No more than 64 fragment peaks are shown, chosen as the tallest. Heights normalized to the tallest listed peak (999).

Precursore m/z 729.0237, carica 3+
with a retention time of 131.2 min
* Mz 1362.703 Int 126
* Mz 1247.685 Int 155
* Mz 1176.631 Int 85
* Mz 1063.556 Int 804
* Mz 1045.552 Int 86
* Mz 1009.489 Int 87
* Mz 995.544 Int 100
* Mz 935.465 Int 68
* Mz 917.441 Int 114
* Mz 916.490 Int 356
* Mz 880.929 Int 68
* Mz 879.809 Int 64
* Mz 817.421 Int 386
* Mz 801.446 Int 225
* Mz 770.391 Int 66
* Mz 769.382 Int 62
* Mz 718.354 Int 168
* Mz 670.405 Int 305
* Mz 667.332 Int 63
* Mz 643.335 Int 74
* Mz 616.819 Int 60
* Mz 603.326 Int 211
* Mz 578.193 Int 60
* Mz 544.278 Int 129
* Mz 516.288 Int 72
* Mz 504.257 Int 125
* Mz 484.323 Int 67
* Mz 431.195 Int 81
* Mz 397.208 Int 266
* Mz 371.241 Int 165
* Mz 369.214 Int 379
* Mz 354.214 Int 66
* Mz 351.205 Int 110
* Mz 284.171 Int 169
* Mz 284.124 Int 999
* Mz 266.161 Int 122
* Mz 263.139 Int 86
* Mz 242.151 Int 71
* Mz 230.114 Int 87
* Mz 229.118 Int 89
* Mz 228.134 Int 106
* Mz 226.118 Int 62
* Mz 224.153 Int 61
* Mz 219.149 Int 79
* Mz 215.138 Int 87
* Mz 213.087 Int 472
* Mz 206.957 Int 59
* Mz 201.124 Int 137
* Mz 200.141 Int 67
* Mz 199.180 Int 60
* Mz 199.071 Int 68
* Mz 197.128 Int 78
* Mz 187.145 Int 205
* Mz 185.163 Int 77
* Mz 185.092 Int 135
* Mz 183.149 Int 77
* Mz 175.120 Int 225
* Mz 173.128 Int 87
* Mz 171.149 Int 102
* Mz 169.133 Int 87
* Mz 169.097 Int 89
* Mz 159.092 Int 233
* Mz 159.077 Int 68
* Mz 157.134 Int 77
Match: TLWHVQDEM(ox)DLMWIPVR (70%); alternatively TLWHVQDEMDLM(ox)WIPVR (20%)
The site of the modification is ambiguous.
Peak identities for the first candidate:
* Mz 1362.703 Int 126 (n/a)
* Mz 1247.685 Int 155 (n/a)
* Mz 1176.631 Int 85 (n/a)
* Mz 1063.556 Int 804 (n/a)
* Mz 1045.552 Int 86 (n/a)
* Mz 1009.489 Int 87 (n/a)
* Mz 995.544 Int 100 (n/a)
* Mz 935.465 Int 68 (n/a)
* Mz 917.441 Int 114 (n/a)
* Mz 916.490 Int 356 (n/a)
* Mz 880.929 Int 68 (n/a)
* Mz 879.809 Int 64 (n/a)
* Mz 817.421 Int 386 (n/a)
* Mz 801.446 Int 225 (y6)
* Mz 770.391 Int 66 (n/a)
* Mz 769.382 Int 62 (n/a)
* Mz 718.354 Int 168 (n/a)
* Mz 670.405 Int 305 (y5)
* Mz 667.332 Int 63 (n/a)
* Mz 643.335 Int 74 (n/a)
* Mz 616.819 Int 60 (n/a)
* Mz 603.326 Int 211 (n/a)
* Mz 578.193 Int 60 (n/a)
* Mz 544.278 Int 129 (n/a)
* Mz 516.288 Int 72 (n/a)
* Mz 504.257 Int 125 (n/a)
* Mz 484.323 Int 67 (y4)
* Mz 431.195 Int 81 (n/a)
* Mz 397.208 Int 266 (n/a)
* Mz 371.241 Int 165 (y3)
* Mz 369.214 Int 379 (n/a)
* Mz 354.214 Int 66 (y3-NH3)
* Mz 351.205 Int 110 (n/a)
* Mz 284.171 Int 169 (n/a)
* Mz 284.124 Int 999 (n/a)
* Mz 266.161 Int 122 (n/a)
* Mz 263.139 Int 86 (n/a)
* Mz 242.151 Int 71 (n/a)
* Mz 230.114 Int 87 (n/a)
* Mz 229.118 Int 89 (n/a)
* Mz 228.134 Int 106 (n/a)
* Mz 226.118 Int 62 (n/a)
* Mz 224.153 Int 61 (n/a)
* Mz 219.149 Int 79 (n/a)
* Mz 215.138 Int 87 (b2)
* Mz 213.087 Int 472 (n/a)
* Mz 206.957 Int 59 (n/a)
* Mz 201.124 Int 137 (n/a)
* Mz 200.141 Int 67 (n/a)
* Mz 199.180 Int 60 (n/a)
* Mz 199.071 Int 68 (n/a)
* Mz 197.128 Int 78 (b2-H2O)
* Mz 187.145 Int 205 (a2)
* Mz 185.163 Int 77 (n/a)
* Mz 185.092 Int 135 (n/a)
* Mz 183.149 Int 77 (n/a)
* Mz 175.120 Int 225 (y1)
* Mz 173.128 Int 87 (n/a)
* Mz 171.149 Int 102 (n/a)
* Mz 169.133 Int 87 (n/a)
* Mz 169.097 Int 89 (n/a)
* Mz 159.092 Int 233 (imm(W))
* Mz 159.077 Int 68 (n/a)
* Mz 157.134 Int 77 (n/a)

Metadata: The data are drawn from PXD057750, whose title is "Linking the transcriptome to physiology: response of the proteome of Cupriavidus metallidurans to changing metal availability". Taxonomy: Cupriavidus metallidurans CH34. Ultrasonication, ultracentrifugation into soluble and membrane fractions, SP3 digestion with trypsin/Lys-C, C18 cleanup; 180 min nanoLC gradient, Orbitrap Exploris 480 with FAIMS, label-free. Sample details: medium: Tris-buffered mineral salt medium with sodium gluconate. Digest: trypsin. The fragmentation method was HCD, and the measurements were made on Orbitrap Exploris 480.